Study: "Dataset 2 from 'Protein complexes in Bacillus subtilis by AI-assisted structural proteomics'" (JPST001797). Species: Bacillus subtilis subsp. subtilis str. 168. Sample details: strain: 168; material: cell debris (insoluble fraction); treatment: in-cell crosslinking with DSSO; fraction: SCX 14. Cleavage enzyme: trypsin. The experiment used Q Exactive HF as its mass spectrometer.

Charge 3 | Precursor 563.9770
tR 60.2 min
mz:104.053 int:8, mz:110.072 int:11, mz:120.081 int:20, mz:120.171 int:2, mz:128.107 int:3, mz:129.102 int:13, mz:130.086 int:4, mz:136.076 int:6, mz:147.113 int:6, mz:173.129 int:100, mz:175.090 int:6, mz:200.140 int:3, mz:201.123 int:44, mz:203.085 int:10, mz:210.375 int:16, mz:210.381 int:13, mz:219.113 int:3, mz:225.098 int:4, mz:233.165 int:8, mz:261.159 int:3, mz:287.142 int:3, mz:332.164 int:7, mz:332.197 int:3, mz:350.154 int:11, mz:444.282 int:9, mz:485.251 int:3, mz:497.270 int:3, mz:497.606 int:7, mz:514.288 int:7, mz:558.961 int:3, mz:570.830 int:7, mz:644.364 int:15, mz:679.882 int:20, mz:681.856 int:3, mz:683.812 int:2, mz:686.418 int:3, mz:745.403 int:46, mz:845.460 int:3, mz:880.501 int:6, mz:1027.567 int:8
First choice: SLMAFIFGHNKPSLK
Est. probability: 99%
PTMs: none | Molecular formula: C79H124N20O19S | Monoisotopic mass: 1688.9072 Da | Error: +1.1 ppm | Matched intensity: 85% | Organism: Bacillus subtilis | Order not shown by the fragments: S1-L2, G8-H9, N10-K11, P12-L14
Peak labels: 104.053 -> imm M, 110.072 -> imm H, 120.081 -> imm F, 129.102 -> y1-H2O, 130.086 -> y1-NH3, 147.113 -> y1, 173.129 -> a2, 175.090 -> internal-MA-CO, 201.123 -> b2, 203.085 -> internal-MA, 219.113 -> internal-AF, 233.165 -> internal-FI-CO, 261.159 -> internal-FI, 332.164 -> b3, 332.197 -> internal-AFI, 350.154 -> internal-MAF, 444.282 -> y4, 497.270 -> y13^3+, 514.288 -> y9^2+, 570.830 -> y10^2+, 644.364 -> y11^2+, 679.882 -> y12^2+, 686.418 -> y6, 745.403 -> y13^2+, 845.460 -> p^2+, 880.501 -> y8, 1027.567 -> y9